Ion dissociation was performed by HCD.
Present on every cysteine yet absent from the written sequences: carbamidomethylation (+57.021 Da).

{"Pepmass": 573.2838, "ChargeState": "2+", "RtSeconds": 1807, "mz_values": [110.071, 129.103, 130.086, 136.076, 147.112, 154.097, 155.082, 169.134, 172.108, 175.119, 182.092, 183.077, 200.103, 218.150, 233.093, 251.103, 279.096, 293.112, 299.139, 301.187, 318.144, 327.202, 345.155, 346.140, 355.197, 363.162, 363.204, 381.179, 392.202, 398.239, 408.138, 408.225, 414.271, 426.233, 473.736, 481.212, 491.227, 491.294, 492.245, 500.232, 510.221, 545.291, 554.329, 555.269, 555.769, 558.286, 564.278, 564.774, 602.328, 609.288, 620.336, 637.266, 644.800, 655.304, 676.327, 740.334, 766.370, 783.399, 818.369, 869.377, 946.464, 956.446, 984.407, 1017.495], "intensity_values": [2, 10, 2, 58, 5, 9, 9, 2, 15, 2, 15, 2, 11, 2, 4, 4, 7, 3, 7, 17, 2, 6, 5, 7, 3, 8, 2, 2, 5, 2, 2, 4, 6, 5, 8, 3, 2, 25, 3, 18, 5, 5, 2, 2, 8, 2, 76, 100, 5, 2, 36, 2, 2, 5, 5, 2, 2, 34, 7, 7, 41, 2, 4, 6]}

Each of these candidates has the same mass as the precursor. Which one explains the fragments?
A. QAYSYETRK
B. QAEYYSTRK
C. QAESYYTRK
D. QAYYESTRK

D, QAYYESTRK.

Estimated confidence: secure
Labelled peaks: 129.103 y1-H2O, 130.086 y1-NH3, 136.076 Y immonium, 147.112 y1, 172.108 a2, 182.092 b2-H2O, 183.077 b2-NH3, 200.103 b2, 293.112 YE internal, 345.155 b3-H2O, 346.140 b3-NH3, 363.162 b3, 392.202 y6++, 473.736 y7++, 491.227 b8-H2O++, 491.294 y4, 500.232 b8++, 564.278 precursor-H2O++, 564.774 precursor-NH3++, 602.328 y5-H2O, 620.336 y5, 637.266 b5-H2O, 766.370 y6-NH3, 783.399 y6, 946.464 y7, 1017.495 y8